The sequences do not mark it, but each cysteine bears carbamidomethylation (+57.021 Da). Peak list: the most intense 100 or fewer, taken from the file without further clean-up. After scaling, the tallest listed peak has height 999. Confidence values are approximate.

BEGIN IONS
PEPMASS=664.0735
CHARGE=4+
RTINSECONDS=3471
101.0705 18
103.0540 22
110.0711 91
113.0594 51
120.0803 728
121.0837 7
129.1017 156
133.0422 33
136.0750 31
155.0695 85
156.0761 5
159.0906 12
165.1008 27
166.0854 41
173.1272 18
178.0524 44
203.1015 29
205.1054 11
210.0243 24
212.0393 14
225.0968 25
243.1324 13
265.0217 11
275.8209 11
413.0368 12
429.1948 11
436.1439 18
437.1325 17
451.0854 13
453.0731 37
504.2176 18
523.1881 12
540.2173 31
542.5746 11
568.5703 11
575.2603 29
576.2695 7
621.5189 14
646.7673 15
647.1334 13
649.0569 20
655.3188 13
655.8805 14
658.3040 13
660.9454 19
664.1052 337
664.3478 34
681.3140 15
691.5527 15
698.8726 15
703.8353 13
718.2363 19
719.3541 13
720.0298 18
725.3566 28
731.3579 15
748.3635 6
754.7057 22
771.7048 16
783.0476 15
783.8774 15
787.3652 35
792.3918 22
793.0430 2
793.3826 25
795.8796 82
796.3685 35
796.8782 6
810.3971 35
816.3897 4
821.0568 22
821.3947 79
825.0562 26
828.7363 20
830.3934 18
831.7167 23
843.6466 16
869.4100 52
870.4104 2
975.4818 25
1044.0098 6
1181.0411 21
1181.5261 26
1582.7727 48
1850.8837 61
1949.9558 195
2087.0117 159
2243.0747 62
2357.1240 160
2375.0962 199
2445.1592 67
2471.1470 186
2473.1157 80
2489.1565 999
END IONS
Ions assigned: 2489.1565 = b22, 120.0803 = imm(F), 2375.0962 = b21, 1949.9558 = b17, 2471.1470 = b22-18, 2357.1240 = b21-18, 2087.0117 = b18, 110.0711 = imm(H), 795.8796 = b14(2+), 2243.0747 = b20-18, 1850.8837 = b16, 869.4100 = b15(2+), 787.3652 = b14-17(2+), 133.0422 = imm(C(cam)), 575.2603 = b5, 725.3566 = b19(3+), 165.1008 = y1, 975.4818 = b17(2+), 225.0968 = int(HS), 792.3918 = b21(3+), 830.3934 = b22(3+), 101.0705 = imm(Q), 504.2176 = b4, 658.3040 = b6-18, 121.0837 = imm(F) isotope, 1044.0098 = b18(2+)
Putative peptide: KCNTATCATQRLANFLVHSSNNF-[Amidated] [0.90]
Precursor error: -0.0 ppm | Explained intensity: 62% | Cleavages seen: 10 of 22 | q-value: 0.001 | Taxon: Homo sapiens | Order not shown by the fragments: K1-T4, T6-N14, S20-N21

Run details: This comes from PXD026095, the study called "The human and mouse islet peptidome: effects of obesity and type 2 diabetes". Organisms in this study: Homo sapiens and Mus musculus. Peptides analyzed as is, no protease digest. Recorded on Q Exactive.